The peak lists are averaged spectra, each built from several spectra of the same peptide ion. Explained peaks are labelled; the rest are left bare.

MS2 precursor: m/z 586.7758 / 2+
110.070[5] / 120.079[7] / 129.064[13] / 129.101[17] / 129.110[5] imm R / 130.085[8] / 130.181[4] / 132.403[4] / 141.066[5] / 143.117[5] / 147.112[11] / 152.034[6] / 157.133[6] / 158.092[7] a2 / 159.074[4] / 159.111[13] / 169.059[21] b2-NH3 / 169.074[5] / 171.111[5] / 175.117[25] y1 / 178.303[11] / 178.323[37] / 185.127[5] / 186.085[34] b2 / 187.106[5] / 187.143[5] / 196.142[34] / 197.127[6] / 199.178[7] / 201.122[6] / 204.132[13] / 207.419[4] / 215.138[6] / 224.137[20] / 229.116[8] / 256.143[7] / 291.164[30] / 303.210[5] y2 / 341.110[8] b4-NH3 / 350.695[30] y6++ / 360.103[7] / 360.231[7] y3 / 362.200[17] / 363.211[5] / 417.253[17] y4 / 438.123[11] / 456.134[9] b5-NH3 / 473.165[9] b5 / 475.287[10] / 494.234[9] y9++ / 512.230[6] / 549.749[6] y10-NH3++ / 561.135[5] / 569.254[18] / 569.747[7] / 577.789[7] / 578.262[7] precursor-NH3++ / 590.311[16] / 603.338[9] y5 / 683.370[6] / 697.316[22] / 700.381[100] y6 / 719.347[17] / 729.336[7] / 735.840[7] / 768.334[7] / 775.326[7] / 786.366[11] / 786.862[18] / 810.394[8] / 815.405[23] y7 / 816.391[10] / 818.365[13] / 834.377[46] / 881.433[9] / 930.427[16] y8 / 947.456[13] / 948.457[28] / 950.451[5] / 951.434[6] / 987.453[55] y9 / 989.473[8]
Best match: GQGDDPWGGKR
Match probability: 99%
PTMs: none
Formula: C49H73N17O17
Calculated monoisotopic mass: 1171.5370 Da
Cleavages seen: 9 of 10

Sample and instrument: The sample under study is from Escherichia coli. The experiment used HCD for fragmentation.